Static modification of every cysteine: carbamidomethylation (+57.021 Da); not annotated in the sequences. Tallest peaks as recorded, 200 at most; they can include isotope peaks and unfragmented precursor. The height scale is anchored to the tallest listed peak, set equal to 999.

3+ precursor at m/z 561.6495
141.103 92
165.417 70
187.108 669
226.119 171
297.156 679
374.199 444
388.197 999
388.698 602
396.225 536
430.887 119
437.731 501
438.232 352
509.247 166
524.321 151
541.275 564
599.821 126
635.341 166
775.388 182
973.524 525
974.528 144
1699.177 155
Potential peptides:
  RPASEPHVVPQAVKPA (prob. 90%)
Elemental formula: C75H123N23O21; Mass error: +0.2 ppm; Matched intensity: 86%; Bond coverage: 7 of 15; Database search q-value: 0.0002; Protein match: Titin (Ttn, A2ASS6); Species: Mus musculus; Precursor neutral mass: 1681.927 Da; Peptide ends: one end was not made by the enzyme; Order not fixed by the main ion series: R1-E5, P6-H7, P10-Q11, V13-K14, P15-A16
Peak annotations:
m/z 187.108: y2
m/z 541.275: b5
m/z 775.388: b7
m/z 388.197: b7^2
m/z 437.731: b8^2
m/z 973.524: b9
m/z 599.821: b11^2
m/z 635.341: b12^2
m/z 226.119: internal PQ
m/z 297.156: internal PQA
m/z 396.225: internal VPQA
m/z 524.321: internal PQAVK
m/z 388.698: b7^2+i
m/z 438.232: b8^2+i
m/z 974.528: b9+i

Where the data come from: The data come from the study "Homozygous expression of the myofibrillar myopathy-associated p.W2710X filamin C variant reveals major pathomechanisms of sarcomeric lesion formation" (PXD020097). The sample under study is from Mus musculus. Enzymatic digestion was performed using trypsin. Instrument | Q Exactive.